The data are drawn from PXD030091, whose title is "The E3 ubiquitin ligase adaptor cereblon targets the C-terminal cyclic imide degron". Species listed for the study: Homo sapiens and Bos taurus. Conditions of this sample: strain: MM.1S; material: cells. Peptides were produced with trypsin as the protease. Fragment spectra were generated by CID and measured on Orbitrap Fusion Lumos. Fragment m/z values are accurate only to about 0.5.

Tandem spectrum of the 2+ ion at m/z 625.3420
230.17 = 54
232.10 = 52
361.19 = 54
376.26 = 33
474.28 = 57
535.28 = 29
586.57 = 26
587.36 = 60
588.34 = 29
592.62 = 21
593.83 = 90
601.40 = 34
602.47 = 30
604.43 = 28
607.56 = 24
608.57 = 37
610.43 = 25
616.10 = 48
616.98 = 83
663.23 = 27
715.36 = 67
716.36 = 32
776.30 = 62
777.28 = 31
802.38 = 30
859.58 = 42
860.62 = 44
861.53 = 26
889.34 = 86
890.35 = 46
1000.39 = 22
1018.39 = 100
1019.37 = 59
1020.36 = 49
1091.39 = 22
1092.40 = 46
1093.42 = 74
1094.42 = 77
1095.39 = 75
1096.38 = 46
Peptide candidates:
* [+229.1629]-MLLQSSEGR (almost certain, 99%)
From protein: U5 small nuclear ribonucleoprotein 200 kDa helicase (SNRNP200, O75643) | Position in protein: 1367-1375 | Protein's organism: Homo sapiens
Fragment assignments: b7 = 1018.39; y8 = 889.34; b4 = 715.36; y7 = 776.30; b3 = 587.36; b7 iso1 = 1019.37; b2 = 474.28; b1 or y3 = 361.19; y2 = 232.10; precursor-H2O++ = 616.10; y8 iso1 = 890.35; b4 iso1 = 716.36; y7 iso1 = 777.28; b5 = 802.38; b3 iso1 = 588.34; y5 = 535.28; y6 = 663.23; b7-H2O = 1000.39